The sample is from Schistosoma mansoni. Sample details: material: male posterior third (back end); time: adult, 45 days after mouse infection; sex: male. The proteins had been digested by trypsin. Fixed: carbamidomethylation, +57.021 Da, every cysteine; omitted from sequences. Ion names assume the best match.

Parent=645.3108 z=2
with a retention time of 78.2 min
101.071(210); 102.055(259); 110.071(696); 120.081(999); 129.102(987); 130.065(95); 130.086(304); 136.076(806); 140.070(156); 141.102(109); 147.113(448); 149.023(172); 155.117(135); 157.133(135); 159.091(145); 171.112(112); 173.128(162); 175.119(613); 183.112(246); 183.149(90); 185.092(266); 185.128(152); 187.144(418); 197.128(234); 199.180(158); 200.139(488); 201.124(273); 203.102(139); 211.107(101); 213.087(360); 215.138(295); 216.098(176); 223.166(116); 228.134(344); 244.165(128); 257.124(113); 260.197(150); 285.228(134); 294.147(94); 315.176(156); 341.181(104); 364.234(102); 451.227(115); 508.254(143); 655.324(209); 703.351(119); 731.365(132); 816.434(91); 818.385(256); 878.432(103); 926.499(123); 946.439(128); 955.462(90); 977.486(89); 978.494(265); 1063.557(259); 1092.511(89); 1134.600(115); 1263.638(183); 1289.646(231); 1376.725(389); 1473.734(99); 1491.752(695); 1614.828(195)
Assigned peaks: 175.119 (y1) | 508.254 (y4) | 655.324 (y5) | 818.385 (y6) | 946.439 (y7) | 215.138 (b2) | 197.128 (b2-H2O) | 187.144 (a2) | 101.071 (immonium Q) | 102.055 (immonium E) | 120.081 (immonium F) | 136.076 (immonium Y)
Proposed sequence: LTEQYFMTTR
Assignment confidence: almost certain, 99%
Modifications: none
Chemical formula: C57H88N14O18S
Intensity explained: 29%
Backbone bonds with an ion: 6 of 9
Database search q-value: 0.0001
Protein: Eukaryotic translation initiation factor 3 subunit L (A0A5K4FC02)
Position in protein: 46-55
Organism: Schistosoma mansoni